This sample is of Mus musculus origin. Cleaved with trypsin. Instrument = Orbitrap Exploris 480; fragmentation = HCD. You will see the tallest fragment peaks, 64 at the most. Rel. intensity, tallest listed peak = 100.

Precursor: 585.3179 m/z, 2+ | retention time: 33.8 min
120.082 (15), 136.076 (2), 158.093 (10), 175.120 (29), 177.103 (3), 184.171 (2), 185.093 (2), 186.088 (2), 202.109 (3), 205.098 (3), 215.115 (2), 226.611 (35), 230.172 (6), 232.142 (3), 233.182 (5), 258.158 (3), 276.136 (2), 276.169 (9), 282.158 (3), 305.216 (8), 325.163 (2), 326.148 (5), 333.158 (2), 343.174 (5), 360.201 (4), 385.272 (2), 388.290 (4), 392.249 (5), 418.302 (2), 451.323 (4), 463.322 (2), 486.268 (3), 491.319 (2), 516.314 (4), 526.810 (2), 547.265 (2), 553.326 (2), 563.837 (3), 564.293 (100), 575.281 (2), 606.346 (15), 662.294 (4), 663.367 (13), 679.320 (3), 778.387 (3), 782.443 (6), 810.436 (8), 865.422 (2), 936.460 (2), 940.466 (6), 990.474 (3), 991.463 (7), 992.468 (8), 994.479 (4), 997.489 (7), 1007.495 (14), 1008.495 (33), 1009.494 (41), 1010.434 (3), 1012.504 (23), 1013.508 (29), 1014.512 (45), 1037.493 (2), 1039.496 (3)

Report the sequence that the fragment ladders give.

For precursor m/z 585.3179 and charge 2+: neutral mass 1168.621 Da.

y-ion series, C-terminus onward, starting at 19.018 (water plus a proton):
y1 175.120: +156.102 = R
y2 232.142: +57.022 = G
y3 360.201: +128.059 = Q
y5 564.293: +204.092 = a gap (could be F + G, in either order)
y6 679.320: +115.027 = D
y7 778.387: +99.067 = V
Remaining mass between the last y ion and MH+: 391.24 = S with the terminal +304.21

Reading the b ions from the N-terminus, with a proton (1.007) as the start:
b1 392.249: +391.242 = S with the terminal +304.21
b2 491.319: +99.070 = V
b3 606.346: +115.027 = D
b4 663.367: +57.021 = G
b5 810.436: +147.069 = F
Going from the last b ion to the whole peptide (MH+ minus water): 341.18 = an unresolved gap

The assignment is [TMTpro]-SVDGFQGR, and calculation gives its mass as 1168.616 Da.

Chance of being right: 99%
Fragment matches: 120.082 F immonium; 158.093 y1-NH3; 175.120 y1; 215.115 y2-NH3; 232.142 y2; 305.216 tag ion; 333.158 GFQ internal; 343.174 y3-NH3; 360.201 y3; 392.249 b1; 463.322 a2; 491.319 b2; 547.265 y5-NH3; 564.293 y5; 606.346 b3; 662.294 y6-NH3; 663.367 b4; 679.320 y6; 778.387 y7; 782.443 a5; 810.436 b5